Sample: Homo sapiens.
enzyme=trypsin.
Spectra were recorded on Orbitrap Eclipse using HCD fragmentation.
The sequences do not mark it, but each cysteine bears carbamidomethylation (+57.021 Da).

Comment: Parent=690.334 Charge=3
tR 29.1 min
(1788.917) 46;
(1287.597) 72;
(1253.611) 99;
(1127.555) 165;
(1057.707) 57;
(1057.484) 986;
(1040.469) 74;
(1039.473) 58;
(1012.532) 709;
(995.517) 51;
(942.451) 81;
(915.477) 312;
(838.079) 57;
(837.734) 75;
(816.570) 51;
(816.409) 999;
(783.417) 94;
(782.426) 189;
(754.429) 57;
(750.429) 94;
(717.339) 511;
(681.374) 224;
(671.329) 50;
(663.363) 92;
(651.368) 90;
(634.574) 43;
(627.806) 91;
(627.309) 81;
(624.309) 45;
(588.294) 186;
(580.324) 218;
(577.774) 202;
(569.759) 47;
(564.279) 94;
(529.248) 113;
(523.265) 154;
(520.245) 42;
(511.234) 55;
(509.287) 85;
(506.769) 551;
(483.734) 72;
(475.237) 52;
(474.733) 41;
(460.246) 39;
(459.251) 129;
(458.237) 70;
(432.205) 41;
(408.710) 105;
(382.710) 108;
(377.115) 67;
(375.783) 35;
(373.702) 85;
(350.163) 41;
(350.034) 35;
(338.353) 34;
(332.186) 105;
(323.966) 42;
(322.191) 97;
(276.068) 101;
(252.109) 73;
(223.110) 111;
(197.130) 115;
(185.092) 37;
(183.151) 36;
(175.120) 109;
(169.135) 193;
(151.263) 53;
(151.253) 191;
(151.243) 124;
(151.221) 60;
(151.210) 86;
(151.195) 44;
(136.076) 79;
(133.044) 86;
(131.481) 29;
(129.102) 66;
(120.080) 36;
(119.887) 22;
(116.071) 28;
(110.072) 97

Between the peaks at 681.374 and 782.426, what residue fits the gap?
Here the gap is 101.052, a match for threonine (T) with its residue mass of 101.048.

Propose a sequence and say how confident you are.
1) RPPSAATTCDPVVEEHFR: 99%

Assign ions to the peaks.
816.409 is y6, 1057.484 is b10, 1012.532 is y8, 506.769 is y8^2, 717.339 is y5, 915.477 is y7, 681.374 is b7, 580.324 is b6, 577.774 is b11^2, 169.135 is int. PV-CO, 782.426 is b8, 588.294 is y4, 1127.555 is y9, 459.251 is y3, 197.130 is int. PV, 529.248 is b10^2, 175.120 is y1, 382.710 is b8-H2O^2, 408.710 is y6^2, 332.186 is b7-H2O^2, 276.068 is int. CD, 1253.611 is b12, 322.191 is y2, 110.072 is imm(H), 564.279 is y9^2, 663.363 is b7-H2O, 627.806 is b12^2+i, 133.044 is imm(C(cam)), 509.287 is b5, 627.309 is b12^2, 942.451 is b9, 1040.469 is b10-NH3, 1287.597 is y10, 458.237 is y7^2, 377.115 is int. TCD, 1039.473 is b10-H2O, 754.429 is a8, 995.517 is y8-NH3, 520.245 is b10-H2O^2, 350.163 is y5-H2O^2, 185.092 is int. PS, 120.080 is imm(F)

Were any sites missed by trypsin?
None.

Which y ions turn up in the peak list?
y1, y2, y3, y4, y5, y6, y7, y8, y9 and y10.

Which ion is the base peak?
The ion at m/z 816.409 is y6, corresponding to the last 6 residues (VEEHFR), charge 1+.